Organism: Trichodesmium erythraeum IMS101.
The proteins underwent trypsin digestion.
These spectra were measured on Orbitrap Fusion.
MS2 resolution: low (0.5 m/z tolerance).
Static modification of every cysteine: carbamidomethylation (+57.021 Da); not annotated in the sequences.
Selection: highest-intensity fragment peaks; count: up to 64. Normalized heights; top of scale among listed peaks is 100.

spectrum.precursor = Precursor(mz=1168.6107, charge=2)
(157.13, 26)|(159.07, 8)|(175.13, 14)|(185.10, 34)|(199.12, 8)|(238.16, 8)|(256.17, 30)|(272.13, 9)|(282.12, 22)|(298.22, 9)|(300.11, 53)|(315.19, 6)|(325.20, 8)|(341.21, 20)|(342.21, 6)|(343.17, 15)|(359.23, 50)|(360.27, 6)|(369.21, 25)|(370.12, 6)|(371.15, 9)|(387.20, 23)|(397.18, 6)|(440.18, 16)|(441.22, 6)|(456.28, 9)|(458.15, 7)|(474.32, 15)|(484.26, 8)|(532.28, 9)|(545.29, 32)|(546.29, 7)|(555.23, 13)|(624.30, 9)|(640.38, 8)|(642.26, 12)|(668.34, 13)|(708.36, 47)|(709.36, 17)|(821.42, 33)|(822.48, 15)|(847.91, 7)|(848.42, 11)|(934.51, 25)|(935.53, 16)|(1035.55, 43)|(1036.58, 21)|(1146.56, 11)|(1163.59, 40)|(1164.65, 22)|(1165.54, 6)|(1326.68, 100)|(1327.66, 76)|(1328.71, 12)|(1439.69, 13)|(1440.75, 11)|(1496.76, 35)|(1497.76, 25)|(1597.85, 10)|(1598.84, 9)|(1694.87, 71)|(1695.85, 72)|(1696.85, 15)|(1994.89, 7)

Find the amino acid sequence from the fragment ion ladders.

The precursor ion at m/z 1168.6107 carries charge 2+, so its neutral mass is 2335.207 Da.

y ladder, read from the C-terminal end, beginning with water plus a proton (19.018):
y1 175.13: +156.11 = R
y3 359.23: +184.10 = maybe A + L/I, or P + S; order not shown
y4 474.32: +115.09 = D
y5 545.29: +70.97 = A
y6 708.36: +163.07 = Y
y7 821.42: +113.06 = L/I
y8 934.51: +113.09 = L/I
y9 1035.55: +101.04 = T
y10 1163.59: +128.04 = K/Q
y11 1326.68: +163.09 = Y
y12 1439.69: +113.01 = L/I
y13 1496.76: +57.07 = G
y14 1597.85: +101.09 = T
y15 1694.87: +97.02 = P
Remainder from the last y ion to MH+: 641.34 = an unassigned stretch

From the N-terminus, the b series, with one proton (1.007) as its origin:
b2 185.10: +184.09 = maybe A + L/I, or P + S; order not shown
b3 256.17: +71.07 = A
b4 343.17: +87.00 = S
b5 440.18: +97.01 = P
b7 642.26: +202.08 = maybe A + M, or D + S, or T + T; order not shown

Partial sequence: [184.09]ASP[202.08]PTGLY(K/Q)TLLYAD[184.10]R. I and L are not distinguished.

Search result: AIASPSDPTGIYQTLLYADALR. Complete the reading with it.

184.09 = AI (calculated 184.121)
202.08 = SD (calculated 202.059)
184.10 = AL (calculated 184.121)
Total: 2335.206 Da calculated, 2335.207 Da from the precursor.

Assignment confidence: 99%
What each peak is: y11 = 1326.68 | y11 M+1 = 1327.66 | y15 M+1 = 1695.85 | y15 = 1694.87 | y3 = 359.23 | y6 = 708.36 | y9 = 1035.55 | y10 = 1163.59 | y13 = 1496.76 | b2 = 185.10 | y7 = 821.42 | y5 = 545.29 | b3 = 256.17 | a2 or y1-H2O = 157.13 | y8 = 934.51 | y10 M+1 = 1164.65 | y9 M+1 = 1036.58 | y3-H2O = 341.21 | y6 M+1 = 709.36 | y8 M+1 = 935.53 | b5 = 440.18 | y7 M+1 = 822.48 | y4 = 474.32 | b4 = 343.17 | y1 = 175.13 | y12 = 1439.69 | b7 = 642.26 | y12 M+1 = 1440.75 | y10-NH3 = 1146.56 | y15++ = 848.42 | y14 = 1597.85 | b7-H2O = 624.30 | y14 M+1 = 1598.84 | y4-H2O = 456.28 | b4-H2O = 325.20 | b3-H2O = 238.16 | y5 M+1 = 546.29 | y3 M+1 = 360.27 | a4 = 315.19 | b5 M+1 = 441.22